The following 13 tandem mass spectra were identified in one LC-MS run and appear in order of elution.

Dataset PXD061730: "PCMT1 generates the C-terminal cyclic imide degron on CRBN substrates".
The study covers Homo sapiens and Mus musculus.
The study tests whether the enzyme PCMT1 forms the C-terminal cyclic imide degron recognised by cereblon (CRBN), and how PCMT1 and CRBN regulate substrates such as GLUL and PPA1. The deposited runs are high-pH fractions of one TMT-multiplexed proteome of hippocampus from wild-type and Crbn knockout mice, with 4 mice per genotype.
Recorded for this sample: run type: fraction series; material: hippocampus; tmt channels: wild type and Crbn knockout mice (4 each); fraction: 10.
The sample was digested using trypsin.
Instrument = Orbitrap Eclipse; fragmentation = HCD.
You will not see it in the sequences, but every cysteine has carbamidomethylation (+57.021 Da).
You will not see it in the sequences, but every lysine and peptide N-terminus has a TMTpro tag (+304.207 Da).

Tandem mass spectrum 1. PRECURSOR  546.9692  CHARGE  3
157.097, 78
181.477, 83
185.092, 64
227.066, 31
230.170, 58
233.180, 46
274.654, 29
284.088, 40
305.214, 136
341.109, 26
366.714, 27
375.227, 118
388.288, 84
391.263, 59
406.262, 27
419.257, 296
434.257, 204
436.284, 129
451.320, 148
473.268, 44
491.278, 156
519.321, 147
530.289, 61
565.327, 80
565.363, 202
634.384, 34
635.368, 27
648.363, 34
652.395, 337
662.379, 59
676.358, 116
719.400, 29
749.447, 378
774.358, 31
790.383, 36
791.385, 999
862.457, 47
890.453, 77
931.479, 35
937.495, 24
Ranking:
- EGGQDVPSNK (confidence 0.99)
Molecular formula: C57[13C]14H117N15[15N]4O24; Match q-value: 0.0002
Identified fragments:
  157.097 internal-PS-28
  185.092 internal-PS
  305.214 intact tag
  366.714 y4-17(2+)
  375.227 y4(2+)
  406.262 a1
  434.257 b1
  451.320 y1
  473.268 b2-18
  491.278 b2
  530.289 b3-18
  565.363 y2
  634.384 y3-18
  635.368 y3-17
  648.363 a4
  652.395 y3
  676.358 b4
  749.447 y4
  774.358 b5-17
  791.385 b5
  862.457 a6
  890.453 b6

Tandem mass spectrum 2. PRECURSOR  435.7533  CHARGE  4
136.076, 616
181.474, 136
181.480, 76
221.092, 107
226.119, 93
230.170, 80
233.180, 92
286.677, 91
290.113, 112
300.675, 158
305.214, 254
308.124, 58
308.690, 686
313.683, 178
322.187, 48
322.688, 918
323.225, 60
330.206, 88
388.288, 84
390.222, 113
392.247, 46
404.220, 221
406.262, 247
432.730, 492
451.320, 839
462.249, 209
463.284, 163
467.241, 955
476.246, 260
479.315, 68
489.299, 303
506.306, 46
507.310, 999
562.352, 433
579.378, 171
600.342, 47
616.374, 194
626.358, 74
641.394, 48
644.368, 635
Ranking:
- TTHYGSLPQK (confidence 0.99)
Molecular formula: C66[13C]14H128N16[15N]4O22; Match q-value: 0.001; From protein: Myelin basic protein (Mbp, P04370); Location: 196-205; Protein's organism: Mus musculus
Identified fragments:
  136.076 immonium Y
  221.092 internal-YG
  226.119 internal-PQ
  290.113 internal-YGS-18
  305.214 intact tag
  308.124 internal-YGS
  313.683 b3-18(2+)
  322.688 b3(2+)
  330.206 y3-17(2+)
  404.220 b4(2+)
  406.262 b1
  432.730 b5(2+)
  451.320 y1
  467.241 b6-18(2+)
  476.246 b6(2+)
  479.315 a2
  489.299 b2-18
  507.310 b2
  562.352 y2-17
  579.378 y2
  616.374 a3
  626.358 b3-18
  644.368 b3

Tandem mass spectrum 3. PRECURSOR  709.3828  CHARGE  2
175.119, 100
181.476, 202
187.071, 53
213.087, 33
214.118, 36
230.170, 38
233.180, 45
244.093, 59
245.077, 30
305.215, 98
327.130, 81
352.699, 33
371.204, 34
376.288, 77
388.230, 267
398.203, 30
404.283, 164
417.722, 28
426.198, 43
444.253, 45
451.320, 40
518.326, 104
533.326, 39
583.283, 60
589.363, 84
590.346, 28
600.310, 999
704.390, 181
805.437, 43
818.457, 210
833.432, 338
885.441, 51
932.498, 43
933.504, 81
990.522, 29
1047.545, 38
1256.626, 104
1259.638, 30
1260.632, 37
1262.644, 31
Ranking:
- VEGLDPDNVR (confidence 0.99)
Molecular formula: C54[13C]7H101N15[15N]2O21; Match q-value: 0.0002
Identified fragments:
  175.119 y1
  187.071 internal-EG
  213.087 internal-DP
  214.118 internal-NV
  305.215 intact tag
  327.130 internal-PDN
  371.204 y3-17
  376.288 a1
  388.230 y3
  404.283 b1
  426.198 internal-PDNV
  533.326 b2
  583.283 y5-17
  590.346 b3
  600.310 y5
  818.457 b5
  885.441 y8

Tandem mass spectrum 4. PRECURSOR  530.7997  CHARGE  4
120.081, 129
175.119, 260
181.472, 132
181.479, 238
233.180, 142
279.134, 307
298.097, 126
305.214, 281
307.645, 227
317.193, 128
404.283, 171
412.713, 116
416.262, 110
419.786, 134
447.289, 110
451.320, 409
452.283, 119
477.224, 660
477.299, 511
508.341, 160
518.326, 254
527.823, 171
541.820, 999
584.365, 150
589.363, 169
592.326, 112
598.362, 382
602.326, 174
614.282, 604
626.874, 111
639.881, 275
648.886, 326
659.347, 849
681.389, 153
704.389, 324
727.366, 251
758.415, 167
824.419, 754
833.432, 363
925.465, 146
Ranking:
- TKDELTPLHCAAR (confidence 0.99)
Molecular formula: C79[13C]14H156N22[15N]4O27S; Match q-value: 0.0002
Identified fragments:
  175.119 y1
  298.097 internal-HC
  305.214 intact tag
  307.645 y5(2+)
  317.193 y3
  412.713 y7(2+)
  419.786 b2(2+)
  477.224 y4
  477.299 b3(2+)
  541.820 b4(2+)
  589.363 b5-18(2+)
  598.362 b5(2+)
  614.282 y5
  639.881 b6-18(2+)
  648.886 b6(2+)
  727.366 y6
  824.419 y7
  925.465 y8

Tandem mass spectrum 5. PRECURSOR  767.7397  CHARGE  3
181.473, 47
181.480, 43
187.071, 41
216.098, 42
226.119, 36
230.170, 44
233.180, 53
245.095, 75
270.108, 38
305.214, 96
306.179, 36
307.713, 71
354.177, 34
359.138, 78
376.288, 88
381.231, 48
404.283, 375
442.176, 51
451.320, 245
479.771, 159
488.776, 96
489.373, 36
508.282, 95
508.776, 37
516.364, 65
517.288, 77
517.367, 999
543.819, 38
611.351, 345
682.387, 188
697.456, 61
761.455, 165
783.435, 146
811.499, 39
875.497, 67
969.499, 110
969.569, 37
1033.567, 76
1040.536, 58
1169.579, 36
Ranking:
- VLPM[+15.9949]NTGVEAGETACK (confidence 0.99)
Molecular formula: C85[13C]14H167N21[15N]4O32S2; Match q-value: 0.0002
Identified fragments:
  187.071 internal-GE
  216.098 internal-NT
  245.095 internal-PM[+15.9949]
  305.214 intact tag
  306.179 y2(2+)
  359.138 internal-PM[+15.9949]N
  376.288 a1
  404.283 b1
  451.320 y1
  489.373 a2
  517.367 b2
  611.351 y2
  682.387 y3
  697.456 b4-64
  761.455 b4
  783.435 y4
  811.499 b5-64
  875.497 b5
  969.499 y6
  969.569 b7-64
  1033.567 b7
  1040.536 y7
  1169.579 y8

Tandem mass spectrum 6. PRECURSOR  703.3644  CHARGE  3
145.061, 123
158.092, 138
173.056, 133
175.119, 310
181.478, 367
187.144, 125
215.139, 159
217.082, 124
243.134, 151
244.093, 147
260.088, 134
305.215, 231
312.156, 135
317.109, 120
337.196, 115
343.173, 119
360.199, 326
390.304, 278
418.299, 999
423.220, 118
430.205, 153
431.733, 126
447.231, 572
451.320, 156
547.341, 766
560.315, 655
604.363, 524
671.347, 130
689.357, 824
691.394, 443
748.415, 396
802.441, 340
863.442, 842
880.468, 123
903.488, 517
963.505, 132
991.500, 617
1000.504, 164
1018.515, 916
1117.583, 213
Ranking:
- IEGSGDQVDTLELSGGAR (confidence 0.99)
Molecular formula: C81[13C]7H147N23[15N]2O34; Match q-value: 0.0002
Identified fragments:
  145.061 internal-GS
  158.092 y1-17
  173.056 internal-GD
  175.119 y1
  187.144 internal-TL-28
  215.139 internal-TL
  217.082 internal-DT
  243.134 internal-LE
  244.093 internal-DQ
  260.088 internal-SGD
  305.215 intact tag
  317.109 internal-GSGD
  343.173 y4-17
  360.199 y4
  390.304 a1
  418.299 b1
  430.205 y5-17
  447.231 y5
  547.341 b2
  560.315 y6
  604.363 b3
  671.347 y7-18
  689.357 y7
  691.394 b4
  748.415 b5
  802.441 y8
  863.442 b6
  903.488 y9
  963.505 a7
  991.500 b7
  1000.504 y10-18
  1018.515 y10
  1117.583 y11

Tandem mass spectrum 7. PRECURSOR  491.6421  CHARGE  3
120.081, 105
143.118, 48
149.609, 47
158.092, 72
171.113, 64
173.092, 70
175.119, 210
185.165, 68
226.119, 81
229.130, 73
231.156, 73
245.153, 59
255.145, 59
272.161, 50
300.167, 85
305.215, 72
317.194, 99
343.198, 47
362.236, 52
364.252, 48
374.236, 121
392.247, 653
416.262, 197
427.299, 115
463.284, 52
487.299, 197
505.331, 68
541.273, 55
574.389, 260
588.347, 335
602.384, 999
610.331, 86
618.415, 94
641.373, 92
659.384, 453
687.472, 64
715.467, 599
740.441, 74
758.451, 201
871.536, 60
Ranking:
- SPILVATAVAAR (confidence 0.99)
Molecular formula: C60[13C]7H118N16[15N]2O18; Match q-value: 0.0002
Identified fragments:
  143.118 internal-VA-28
  158.092 y1-17
  171.113 internal-VA
  173.092 internal-AT
  175.119 y1
  229.130 y2-17
  272.161 internal-VAT
  300.167 y3-17
  305.215 intact tag
  317.194 y3
  343.198 internal-VATA
  364.252 a1
  392.247 b1
  416.262 y4
  487.299 y5
  574.389 a3
  588.347 y6
  602.384 b3
  641.373 y7-18
  659.384 y7
  687.472 a4
  715.467 b4
  740.441 y8-18
  758.451 y8
  871.536 y9

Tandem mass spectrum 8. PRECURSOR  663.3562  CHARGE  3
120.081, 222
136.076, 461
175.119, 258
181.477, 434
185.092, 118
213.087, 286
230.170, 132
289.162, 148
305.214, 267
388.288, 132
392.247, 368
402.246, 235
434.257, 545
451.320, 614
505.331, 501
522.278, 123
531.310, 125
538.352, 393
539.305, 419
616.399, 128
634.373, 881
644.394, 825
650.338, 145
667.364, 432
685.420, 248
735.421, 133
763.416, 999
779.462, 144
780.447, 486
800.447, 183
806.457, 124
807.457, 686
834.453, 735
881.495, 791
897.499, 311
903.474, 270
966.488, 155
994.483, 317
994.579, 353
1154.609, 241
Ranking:
- SIEEACLTLQHLNR (confidence 0.99)
Molecular formula: C78[13C]7H143N23[15N]2O27S; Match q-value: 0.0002
Identified fragments:
  175.119 y1
  289.162 y2
  305.214 intact tag
  392.247 b1
  402.246 y3
  505.331 b2
  522.278 y4-17
  539.305 y4
  634.373 b3
  650.338 y5-17
  667.364 y5
  735.421 a4
  763.416 b4
  780.447 y6
  806.457 a5
  834.453 b5
  881.495 y7
  966.488 a6
  994.483 b6
  994.579 y8
  1154.609 y9

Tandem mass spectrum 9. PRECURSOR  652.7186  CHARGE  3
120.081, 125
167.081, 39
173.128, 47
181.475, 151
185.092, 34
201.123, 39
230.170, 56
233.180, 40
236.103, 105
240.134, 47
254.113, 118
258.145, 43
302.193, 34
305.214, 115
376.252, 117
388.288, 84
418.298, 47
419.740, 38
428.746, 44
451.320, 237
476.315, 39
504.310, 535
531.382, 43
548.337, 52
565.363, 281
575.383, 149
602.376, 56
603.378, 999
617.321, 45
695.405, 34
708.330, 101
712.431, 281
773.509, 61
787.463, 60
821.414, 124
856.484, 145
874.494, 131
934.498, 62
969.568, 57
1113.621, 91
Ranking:
- AQVPSSLGSLFNK (confidence 0.99)
Molecular formula: C76[13C]14H148N18[15N]4O25; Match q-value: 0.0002
Identified fragments:
  120.081 immonium F
  167.081 internal-PS-18
  173.128 internal-SL-28
  185.092 internal-PS
  201.123 internal-SL
  240.134 internal-SLG-18
  258.145 internal-SLG
  305.214 intact tag
  376.252 b1
  451.320 y1
  476.315 a2
  504.310 b2
  548.337 y2-17
  565.363 y2
  575.383 a3
  603.378 b3
  695.405 y3-17
  712.431 y3
  787.463 b5
  856.484 b6-18
  874.494 b6
  969.568 y6
  1113.621 b9-18

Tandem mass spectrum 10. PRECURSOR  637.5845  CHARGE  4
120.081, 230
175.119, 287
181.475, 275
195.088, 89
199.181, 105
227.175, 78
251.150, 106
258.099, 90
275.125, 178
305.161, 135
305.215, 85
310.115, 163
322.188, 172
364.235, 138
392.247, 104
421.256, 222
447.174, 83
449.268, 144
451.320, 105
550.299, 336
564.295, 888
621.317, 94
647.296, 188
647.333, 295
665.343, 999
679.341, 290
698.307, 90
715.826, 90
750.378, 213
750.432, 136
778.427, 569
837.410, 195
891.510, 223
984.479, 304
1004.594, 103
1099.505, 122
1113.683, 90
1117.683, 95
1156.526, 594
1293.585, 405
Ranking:
- SGDTLLLLHHGDFSAEEVFR (confidence 0.99)
Molecular formula: C108[13C]7H176N28[15N]2O35; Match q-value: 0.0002; From protein: Transmembrane protein 43 (Tmem43, Q9DBS1); Location: 279-298; Protein's organism: Mus musculus
Identified fragments:
  120.081 immonium F
  175.119 y1
  195.088 internal-HG
  199.181 internal-LL-28
  227.175 internal-LL
  251.150 internal-LH
  275.125 internal-HH
  305.161 y2-17
  305.215 intact tag
  310.115 internal-HGD
  322.188 y2
  364.235 internal-LLH
  392.247 b1
  421.256 y3
  447.174 internal-HHGD
  449.268 b2
  550.299 y4
  564.295 b3
  647.296 y11(2+)
  647.333 b4-18
  665.343 b4
  679.341 y5
  715.826 y12(2+)
  750.378 y6
  750.432 a5
  778.427 b5
  837.410 y7
  891.510 b6
  984.479 y8
  1004.594 b7
  1099.505 y9
  1117.683 b8
  1156.526 y10
  1293.585 y11

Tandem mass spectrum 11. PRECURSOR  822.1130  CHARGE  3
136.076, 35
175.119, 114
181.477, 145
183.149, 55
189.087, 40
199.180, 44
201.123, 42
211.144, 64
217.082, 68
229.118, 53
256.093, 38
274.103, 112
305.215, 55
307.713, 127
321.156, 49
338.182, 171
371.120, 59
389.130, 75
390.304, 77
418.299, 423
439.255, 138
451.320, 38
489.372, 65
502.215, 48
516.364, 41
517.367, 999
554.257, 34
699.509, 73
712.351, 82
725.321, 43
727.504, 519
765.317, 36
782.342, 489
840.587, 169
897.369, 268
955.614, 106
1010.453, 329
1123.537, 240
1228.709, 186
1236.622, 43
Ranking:
- LVPLLDTGDIIIDGGNSEYR (confidence 0.99)
Molecular formula: C103[13C]7H179N25[15N]2O36; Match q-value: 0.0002
Identified fragments:
  136.076 immonium Y
  175.119 y1
  183.149 internal-PL-28
  189.087 internal-DT-28
  201.123 internal-LD-28
  211.144 internal-PL
  217.082 internal-DT
  229.118 internal-LD
  256.093 internal-DTG-18
  274.103 internal-DTG
  305.215 intact tag
  321.156 y2-17
  338.182 y2
  389.130 internal-DTGD
  390.304 a1
  418.299 b1
  439.255 internal-PLLD
  489.372 a2
  517.367 b2
  554.257 y4
  699.509 a4
  725.321 y6
  727.504 b4
  765.317 y7-17
  782.342 y7
  840.587 b5
  897.369 y8
  955.614 b6
  1010.453 y9
  1123.537 y10
  1228.709 b9
  1236.622 y11

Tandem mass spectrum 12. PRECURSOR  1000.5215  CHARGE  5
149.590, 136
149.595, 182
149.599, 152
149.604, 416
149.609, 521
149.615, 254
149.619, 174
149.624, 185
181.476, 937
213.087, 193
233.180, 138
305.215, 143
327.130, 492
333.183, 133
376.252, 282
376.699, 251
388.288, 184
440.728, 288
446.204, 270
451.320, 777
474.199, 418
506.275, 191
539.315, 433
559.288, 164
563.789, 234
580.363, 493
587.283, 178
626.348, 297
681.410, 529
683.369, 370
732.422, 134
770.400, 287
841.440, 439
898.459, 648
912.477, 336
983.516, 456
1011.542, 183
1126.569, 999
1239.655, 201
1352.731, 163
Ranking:
- AYSGSQIDILIDQGKDDEFLSNGQLLPDNFIAACTEK (confidence 0.90)
Molecular formula: C202[13C]21H352N48[15N]6O72S; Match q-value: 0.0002; From protein: S-formylglutathione hydrolase (Esd, Q9R0P3); Location: 210-246; Protein's organism: Mus musculus
Identified fragments:
  213.087 internal-PD
  305.215 intact tag
  327.130 internal-PDN
  376.252 b1
  451.320 y1
  474.199 internal-PDNF
  539.315 b2
  580.363 y2
  587.283 internal-PDNFI
  626.348 b3
  681.410 y3
  683.369 b4
  770.400 b5
  841.440 y4
  898.459 b6
  912.477 y5
  983.516 y6
  1011.542 b7
  1126.569 b8
  1239.655 b9
  1352.731 b10

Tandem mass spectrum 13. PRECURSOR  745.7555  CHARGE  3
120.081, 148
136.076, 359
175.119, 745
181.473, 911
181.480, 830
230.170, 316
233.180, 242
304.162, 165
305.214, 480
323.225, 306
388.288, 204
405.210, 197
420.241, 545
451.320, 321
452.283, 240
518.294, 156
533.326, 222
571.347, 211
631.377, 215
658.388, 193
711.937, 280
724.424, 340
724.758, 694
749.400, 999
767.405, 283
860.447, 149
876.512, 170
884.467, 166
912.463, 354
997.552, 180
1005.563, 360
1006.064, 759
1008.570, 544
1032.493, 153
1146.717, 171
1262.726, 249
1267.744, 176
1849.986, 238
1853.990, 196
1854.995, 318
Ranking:
- DLTDYLM[+15.9949]KILTER (confidence 0.99)
Molecular formula: C87[13C]14H169N19[15N]4O30S; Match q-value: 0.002
Identified fragments:
  136.076 immonium Y
  175.119 y1
  304.162 y2
  305.214 intact tag
  405.210 y3
  420.241 b1
  518.294 y4
  533.326 b2
  631.377 y5
  724.424 parent-64(3+)
  724.758 parent-64(3+)+i
  749.400 b4
  884.467 a5
  912.463 b5
  1146.717 y7-64